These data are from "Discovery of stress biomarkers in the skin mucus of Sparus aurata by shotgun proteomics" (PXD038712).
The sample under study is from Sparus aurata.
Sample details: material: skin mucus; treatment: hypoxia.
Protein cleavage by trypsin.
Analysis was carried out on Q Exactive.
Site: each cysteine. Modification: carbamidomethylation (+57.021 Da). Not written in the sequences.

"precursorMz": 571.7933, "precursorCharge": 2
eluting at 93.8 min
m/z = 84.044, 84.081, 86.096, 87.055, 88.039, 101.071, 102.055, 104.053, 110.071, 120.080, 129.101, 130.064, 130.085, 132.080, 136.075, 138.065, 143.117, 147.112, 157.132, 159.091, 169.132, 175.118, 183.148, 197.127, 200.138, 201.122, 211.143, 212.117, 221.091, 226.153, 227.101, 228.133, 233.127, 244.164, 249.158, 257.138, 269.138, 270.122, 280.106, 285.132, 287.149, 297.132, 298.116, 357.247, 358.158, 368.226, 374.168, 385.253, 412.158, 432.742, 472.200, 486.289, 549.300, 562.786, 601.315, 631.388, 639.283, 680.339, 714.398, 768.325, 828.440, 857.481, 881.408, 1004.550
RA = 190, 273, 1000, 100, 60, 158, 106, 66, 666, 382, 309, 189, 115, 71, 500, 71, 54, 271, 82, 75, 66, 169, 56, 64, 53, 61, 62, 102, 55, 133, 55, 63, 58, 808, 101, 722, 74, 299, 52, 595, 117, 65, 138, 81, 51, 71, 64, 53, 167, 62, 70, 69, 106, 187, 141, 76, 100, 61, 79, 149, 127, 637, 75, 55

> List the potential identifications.
QWNLDELPK (confident, 99%)

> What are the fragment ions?
imm E-H2O = 84.044, imm K-NH3 = 84.081, imm L/I = 86.096, imm N = 87.055, imm D = 88.039, a1 = 101.071, imm E = 102.055, y1-H2O = 129.101, y1-NH3 = 130.085, y1 = 147.112, imm W = 159.091, y2-H2O = 226.153, y2 = 244.164, a2 = 287.149, b2-H2O = 297.132, b2-NH3 = 298.116, y3 = 357.247, int LDE = 358.158, b3-NH3 = 412.158, int NLDE = 472.200, y4 = 486.289, parent-H2O^2 = 562.786, y5 = 601.315, b5-H2O = 639.283, y6 = 714.398, b6-H2O = 768.325, y7 = 828.440, b7-H2O = 881.408
Another precursor seems to contribute: HFPEFVPLR (2+), giving y1 = 175.118, b2 = 285.132, y3 = 385.253, y5 = 631.388, y7 = 857.481, y8 = 1004.550